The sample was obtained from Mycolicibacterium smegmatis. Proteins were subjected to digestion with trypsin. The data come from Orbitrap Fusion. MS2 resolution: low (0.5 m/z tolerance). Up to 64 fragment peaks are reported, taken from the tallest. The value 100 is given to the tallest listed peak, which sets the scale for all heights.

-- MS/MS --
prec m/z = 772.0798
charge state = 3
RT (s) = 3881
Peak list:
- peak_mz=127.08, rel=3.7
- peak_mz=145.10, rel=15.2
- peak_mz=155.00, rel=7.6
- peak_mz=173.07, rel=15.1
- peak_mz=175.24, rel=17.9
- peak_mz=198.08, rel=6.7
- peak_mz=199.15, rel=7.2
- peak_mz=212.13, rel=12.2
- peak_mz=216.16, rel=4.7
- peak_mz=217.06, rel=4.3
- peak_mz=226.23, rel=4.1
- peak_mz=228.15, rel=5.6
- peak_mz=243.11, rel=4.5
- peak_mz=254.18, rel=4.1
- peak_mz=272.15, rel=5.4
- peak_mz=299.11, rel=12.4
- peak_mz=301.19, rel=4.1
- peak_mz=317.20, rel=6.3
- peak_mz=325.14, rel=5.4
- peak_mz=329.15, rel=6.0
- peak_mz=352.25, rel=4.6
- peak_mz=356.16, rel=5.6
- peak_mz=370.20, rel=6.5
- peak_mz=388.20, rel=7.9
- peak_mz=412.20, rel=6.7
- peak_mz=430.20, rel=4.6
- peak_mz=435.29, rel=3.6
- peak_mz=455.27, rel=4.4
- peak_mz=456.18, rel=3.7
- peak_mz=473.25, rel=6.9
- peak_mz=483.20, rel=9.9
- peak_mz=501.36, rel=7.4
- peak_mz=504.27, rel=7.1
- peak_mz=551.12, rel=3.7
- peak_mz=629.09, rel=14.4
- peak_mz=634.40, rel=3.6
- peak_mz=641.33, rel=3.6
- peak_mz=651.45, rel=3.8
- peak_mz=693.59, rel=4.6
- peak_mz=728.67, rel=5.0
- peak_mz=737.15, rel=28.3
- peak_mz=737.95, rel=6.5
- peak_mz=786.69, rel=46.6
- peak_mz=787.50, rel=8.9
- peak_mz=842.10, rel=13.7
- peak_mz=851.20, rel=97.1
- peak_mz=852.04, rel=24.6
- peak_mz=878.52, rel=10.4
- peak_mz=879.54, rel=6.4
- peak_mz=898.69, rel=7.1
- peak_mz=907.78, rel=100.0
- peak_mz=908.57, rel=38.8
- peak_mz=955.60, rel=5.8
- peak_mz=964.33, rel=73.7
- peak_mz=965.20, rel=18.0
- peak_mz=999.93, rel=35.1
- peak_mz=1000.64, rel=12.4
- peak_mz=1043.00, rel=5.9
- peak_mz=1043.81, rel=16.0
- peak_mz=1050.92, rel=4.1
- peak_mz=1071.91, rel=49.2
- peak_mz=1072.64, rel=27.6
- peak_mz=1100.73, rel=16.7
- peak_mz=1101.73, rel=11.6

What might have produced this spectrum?
  ATGSALIEVSERPGVTIETVER (confident, 99%)

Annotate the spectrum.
[(175.24, "y1"), (504.27, "y4"), (1100.73, "y10"), (629.09, "y11++"), (693.59, "y12++"), (737.15, "y13++"), (786.69, "y14++"), (851.20, "y15++"), (907.78, "y16++"), (964.33, "y17++"), (999.93, "y18++"), (1043.00, "y19++"), (1071.91, "y20++"), (173.07, "b2"), (317.20, "b4"), (388.20, "b5"), (501.36, "b6"), (212.13, "b3-H2O"), (299.11, "b4-H2O"), (370.20, "b5-H2O"), (483.20, "b6-H2O"), (145.10, "a2"), (1101.73, "y10 isotope")]

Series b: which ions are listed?
b2, b4, b5 and b6.

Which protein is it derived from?
FeS assembly protein SufD (MSMEI_3044, I7FLB0), residues 67 to 88.

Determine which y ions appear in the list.
y1, y4, y10, y11, y12, y13, y14, y15, y16, y17, y18, y19 and y20.

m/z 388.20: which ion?
The signal at m/z 388.20 corresponds to b5, namely the first 5 residues (ATGSA), charge 1+.